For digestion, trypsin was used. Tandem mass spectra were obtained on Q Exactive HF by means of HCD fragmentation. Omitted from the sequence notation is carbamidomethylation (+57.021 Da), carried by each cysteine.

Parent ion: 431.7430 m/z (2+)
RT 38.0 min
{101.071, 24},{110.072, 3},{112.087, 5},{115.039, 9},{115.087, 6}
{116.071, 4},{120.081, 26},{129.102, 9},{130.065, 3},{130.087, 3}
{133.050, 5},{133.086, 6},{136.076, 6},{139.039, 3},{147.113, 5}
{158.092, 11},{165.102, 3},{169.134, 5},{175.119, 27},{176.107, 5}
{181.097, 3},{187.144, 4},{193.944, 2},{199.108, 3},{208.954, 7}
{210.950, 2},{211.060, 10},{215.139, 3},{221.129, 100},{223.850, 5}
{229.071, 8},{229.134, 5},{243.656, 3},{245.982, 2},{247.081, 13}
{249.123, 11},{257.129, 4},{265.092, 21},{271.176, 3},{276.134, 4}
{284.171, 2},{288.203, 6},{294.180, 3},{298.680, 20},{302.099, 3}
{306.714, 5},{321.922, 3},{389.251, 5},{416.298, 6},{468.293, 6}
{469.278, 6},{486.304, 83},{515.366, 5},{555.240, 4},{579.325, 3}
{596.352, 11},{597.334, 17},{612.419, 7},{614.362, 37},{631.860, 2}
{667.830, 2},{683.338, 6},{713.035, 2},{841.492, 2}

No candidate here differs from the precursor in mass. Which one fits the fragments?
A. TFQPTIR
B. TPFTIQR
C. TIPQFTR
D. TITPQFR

Option: A; peptide: TFQPTIR.

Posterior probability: 0.99
Interpreted peaks:
221.13	a2
486.30	y4
614.36	y5
175.12	y1
120.08	F immonium
101.07	Q immonium
298.68	y5-18^2
597.33	y5-17
249.12	b2
596.35	y5-18
158.09	y1-17
288.20	y2
468.29	y4-18
469.28	y4-17
389.25	y3
112.09	R-17 immonium
276.13	internal FQ
187.14	internal TI-28
271.18	y2-17
181.10	internal PT-18
199.11	internal PT
243.66	y4^2
215.14	internal TI